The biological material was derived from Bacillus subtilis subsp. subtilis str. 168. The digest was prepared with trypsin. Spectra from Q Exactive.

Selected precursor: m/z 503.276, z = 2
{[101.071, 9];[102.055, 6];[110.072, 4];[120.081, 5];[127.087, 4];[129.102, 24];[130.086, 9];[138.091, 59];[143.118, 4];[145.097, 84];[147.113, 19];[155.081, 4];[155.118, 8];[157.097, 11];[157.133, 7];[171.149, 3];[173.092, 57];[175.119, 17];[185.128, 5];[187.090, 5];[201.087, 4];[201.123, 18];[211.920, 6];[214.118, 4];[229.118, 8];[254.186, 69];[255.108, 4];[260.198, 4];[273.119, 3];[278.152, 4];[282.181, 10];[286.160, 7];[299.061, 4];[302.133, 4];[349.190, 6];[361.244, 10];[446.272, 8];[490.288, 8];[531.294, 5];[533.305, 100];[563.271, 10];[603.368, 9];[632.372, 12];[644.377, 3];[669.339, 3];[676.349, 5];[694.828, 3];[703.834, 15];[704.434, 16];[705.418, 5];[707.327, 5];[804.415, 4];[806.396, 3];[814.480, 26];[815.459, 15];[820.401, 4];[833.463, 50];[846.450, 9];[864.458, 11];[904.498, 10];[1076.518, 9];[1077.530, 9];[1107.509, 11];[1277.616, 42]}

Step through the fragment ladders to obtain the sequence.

Precursor (2+) at m/z 503.276: neutral mass 1004.537 Da.

Take water plus a proton (19.018) as the start and read the y series from the C-terminus:
y1 147.113: +128.095 = K
y2 260.198: +113.085 = L/I
y3 361.244: +101.046 = T
y4 490.288: +129.044 = E
y5 603.368: +113.080 = L/I
y7 833.463: +230.095 = maybe E + T, or M + V; order not shown
y8 904.498: +71.035 = A
Delta mass, final y ion to intact peptide (MH+): 101.05 = T

With a proton (1.007) as the starting point, the b ladder from the N-terminus reads:
b2 173.092: +172.085 = maybe A + T; order not shown
b3 302.133: +129.041 = E

Joining the ladders at b 302.133 and y 603.368: 101.05 = T

The match is TAETIETIK (calculated mass 1004.539 Da). These steps cannot tell L from I.

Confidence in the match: 0.99
Annotation: 102.055: imm E; 129.102: y1-H2O; 130.086: y1-NH3; 145.097: a2; 147.113: y1; 155.081: b2-H2O; 173.092: b2; 260.198: y2; 302.133: b3; 361.244: y3; 490.288: y4; 603.368: y5; 815.459: y7-H2O; 833.463: y7; 904.498: y8